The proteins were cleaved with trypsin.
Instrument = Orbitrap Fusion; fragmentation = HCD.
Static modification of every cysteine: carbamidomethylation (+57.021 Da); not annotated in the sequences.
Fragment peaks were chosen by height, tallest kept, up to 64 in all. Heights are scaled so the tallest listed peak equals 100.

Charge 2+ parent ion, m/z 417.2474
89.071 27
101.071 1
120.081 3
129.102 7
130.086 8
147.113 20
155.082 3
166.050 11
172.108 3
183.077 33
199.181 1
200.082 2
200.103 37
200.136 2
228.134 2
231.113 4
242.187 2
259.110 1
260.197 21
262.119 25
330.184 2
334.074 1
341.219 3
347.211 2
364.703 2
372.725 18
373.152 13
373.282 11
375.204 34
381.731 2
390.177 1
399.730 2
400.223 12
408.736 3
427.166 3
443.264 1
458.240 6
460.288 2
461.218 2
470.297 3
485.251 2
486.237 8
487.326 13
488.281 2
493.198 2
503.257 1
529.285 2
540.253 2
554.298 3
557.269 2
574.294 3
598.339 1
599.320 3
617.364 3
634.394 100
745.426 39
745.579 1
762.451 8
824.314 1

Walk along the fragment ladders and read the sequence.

Precursor: m/z 417.2474; charge: 2+; neutral mass: 832.480 Da.

Stepping through the y ions from the C-terminus, beginning from water plus a proton (19.018):
y1 147.113: +128.095 = K
y2 260.197: +113.084 = L/I
y3 373.282: +113.085 = L/I
y4 487.326: +114.044 = N
y5 634.394: +147.068 = F
y6 762.451: +128.057 = Q
The gap from the last y ion to the whole peptide (MH+) is 71.04, which corresponds to A

b ions: N-terminus first, starting mass one proton (1.007):
b2 200.103: +199.096 = a gap that could be A + Q
b4 461.218: +261.115 = a gap that could be F + N
b5 574.294: +113.076 = L/I
Step from the final b ion to the whole peptide (MH+ - H2O): 241.18 = a gap that could be K + L/I

We match the spectrum to AQFNLLK, calculated mass 832.481 Da. Caveat: nothing in these steps tells L from I.

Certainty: confident
Fragment ions:
imm. Q: 101.07
imm. F: 120.08
y1-H2O: 129.10
y1-NH3: 130.09
y1: 147.11
a2: 172.11
b2-NH3: 183.08
b2: 200.10
internal-NL: 228.13
y2-H2O: 242.19
y2: 260.20
internal-FN: 262.12
internal-NLL: 341.22
y3: 373.28
internal-FNL: 375.20
y6 2+: 381.73
internal-QFN: 390.18
parent-NH3 2+: 408.74
b4: 461.22
y4-NH3: 470.30
y4: 487.33
b5-NH3: 557.27
b5: 574.29
y5-NH3: 617.36
y5: 634.39
y6-NH3: 745.43
y6: 762.45